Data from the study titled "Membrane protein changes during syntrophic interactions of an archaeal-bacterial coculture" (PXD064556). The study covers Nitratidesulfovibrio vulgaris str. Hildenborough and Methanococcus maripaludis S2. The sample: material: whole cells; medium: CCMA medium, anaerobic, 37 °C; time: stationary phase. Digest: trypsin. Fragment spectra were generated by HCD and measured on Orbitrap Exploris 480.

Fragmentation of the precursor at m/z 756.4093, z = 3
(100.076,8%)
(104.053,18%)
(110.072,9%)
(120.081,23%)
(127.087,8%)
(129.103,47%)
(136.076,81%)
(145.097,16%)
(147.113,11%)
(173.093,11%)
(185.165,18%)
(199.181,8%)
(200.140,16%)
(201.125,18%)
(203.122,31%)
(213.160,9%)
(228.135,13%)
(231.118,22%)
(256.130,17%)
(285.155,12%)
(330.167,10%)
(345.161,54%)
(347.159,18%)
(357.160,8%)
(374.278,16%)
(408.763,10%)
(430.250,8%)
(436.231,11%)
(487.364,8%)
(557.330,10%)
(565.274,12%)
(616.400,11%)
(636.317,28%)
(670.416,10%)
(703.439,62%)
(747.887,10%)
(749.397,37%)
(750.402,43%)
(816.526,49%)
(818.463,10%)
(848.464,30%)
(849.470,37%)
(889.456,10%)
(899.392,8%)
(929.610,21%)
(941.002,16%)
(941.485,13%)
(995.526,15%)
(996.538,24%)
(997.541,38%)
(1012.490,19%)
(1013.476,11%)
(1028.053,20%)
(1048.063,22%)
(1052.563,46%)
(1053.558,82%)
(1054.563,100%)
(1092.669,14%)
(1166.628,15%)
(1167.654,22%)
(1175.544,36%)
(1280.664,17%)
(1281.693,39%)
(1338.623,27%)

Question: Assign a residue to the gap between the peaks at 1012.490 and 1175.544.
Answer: Difference 163.054, in line with tyrosine (Y) (residue mass 163.063).

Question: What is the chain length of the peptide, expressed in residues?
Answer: It has 19 residues.

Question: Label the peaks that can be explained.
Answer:
| m/z | ion |
|---|---|
| 104.053 | immonium M |
| 110.072 | immonium H |
| 129.103 | y1-H2O |
| 136.076 | immonium Y |
| 145.097 | a2 |
| 147.113 | y1 |
| 173.093 | b2 |
| 256.130 | b3-H2O |
| 330.167 | int. TLD |
| 374.278 | y3 |
| 408.763 | y7++ |
| 487.364 | y4 |
| 616.400 | y5 |
| 703.439 | y6 |
| 750.402 | precursor-H2O+++ |
| 816.526 | y7 |
| 899.392 | b8 |
| 929.610 | y8 |
| 941.002 | y15++ |
| 997.541 | y16++ |
| 1012.490 | b9 |
| 1048.063 | y17++ |
| 1092.669 | y9 |
| 1175.544 | b10 |
| 1338.623 | b11 |

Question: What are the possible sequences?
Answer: ATTLDMHELYYLLSEIKVK, probability 0.99
Looks chimeric with: MVNLGFVIAEFNR (2+, m/z 755.40): b2 231.118, b3 345.161, y3 436.231, y4 565.274, y5 636.317, y6 749.397, y7 848.464, y9 1052.563